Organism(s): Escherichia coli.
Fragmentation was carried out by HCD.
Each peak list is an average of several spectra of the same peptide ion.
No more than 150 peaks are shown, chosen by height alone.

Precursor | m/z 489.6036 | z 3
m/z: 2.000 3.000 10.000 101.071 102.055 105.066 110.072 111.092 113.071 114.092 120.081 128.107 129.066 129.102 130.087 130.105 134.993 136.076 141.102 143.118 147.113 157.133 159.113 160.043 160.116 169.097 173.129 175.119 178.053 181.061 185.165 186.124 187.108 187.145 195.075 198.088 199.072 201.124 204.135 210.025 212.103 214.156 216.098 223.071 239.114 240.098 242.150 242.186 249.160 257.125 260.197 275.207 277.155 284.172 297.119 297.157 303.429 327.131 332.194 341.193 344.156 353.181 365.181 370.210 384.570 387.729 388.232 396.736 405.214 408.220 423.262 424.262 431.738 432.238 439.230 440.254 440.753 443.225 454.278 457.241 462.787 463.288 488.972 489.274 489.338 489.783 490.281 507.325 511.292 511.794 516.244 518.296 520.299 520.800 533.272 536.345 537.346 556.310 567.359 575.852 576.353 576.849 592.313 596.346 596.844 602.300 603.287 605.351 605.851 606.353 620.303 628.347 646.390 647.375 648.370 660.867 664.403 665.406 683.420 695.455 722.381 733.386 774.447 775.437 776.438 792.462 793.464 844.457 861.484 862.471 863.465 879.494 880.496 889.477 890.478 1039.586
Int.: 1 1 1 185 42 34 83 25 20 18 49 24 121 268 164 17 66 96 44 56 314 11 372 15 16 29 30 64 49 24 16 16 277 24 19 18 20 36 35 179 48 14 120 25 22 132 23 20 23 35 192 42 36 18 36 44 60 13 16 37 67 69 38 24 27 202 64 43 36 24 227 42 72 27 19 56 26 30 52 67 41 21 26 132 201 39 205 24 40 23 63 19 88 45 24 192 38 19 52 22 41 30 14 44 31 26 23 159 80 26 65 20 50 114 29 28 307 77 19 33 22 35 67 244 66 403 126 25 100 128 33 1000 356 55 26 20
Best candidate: EQGLDTQKLLGHK [confident, 99%]
Molecular formula: C63H107N19O21
Monoisotopic mass: 1465.7889 Da
From protein: Prophage integrase IntE (intE, P75969)
Position in protein: 342-354
Protein's organism: Escherichia coli
Residues whose order the peaks leave open: E1-Q2, G3-L4, T6-Q7
Matched peaks: 147.113 [y1]; 129.102 [y1-H2O]; 101.071 [immonium Q]; 130.087 [y1-NH3]; 605.351 [y11²⁺]; 240.098 [b2-H2O]; 520.299 [y9²⁺]; 110.072 [immonium H]; 605.851 [y11²⁺ 13C]; 567.359 [y5]; 454.278 [y4]; 520.800 [y9²⁺ 13C]; 596.346 [y11-H2O²⁺]; 102.055 [a1]; 462.787 [y8²⁺]; 511.292 [y9-H2O²⁺]; 341.193 [y3]; 297.119 [b3-H2O]; 695.455 [y6]; 596.844 [y11-H2O²⁺ 13C]; 606.353 [y11²⁺ 13C2]; 511.794 [y9-H2O²⁺ 13C]; 463.288 [y8²⁺ 13C]; 1039.586 [y9]; 284.172 [y2]; 130.105 [y1-H2O 13C]; 592.313 [b11²⁺]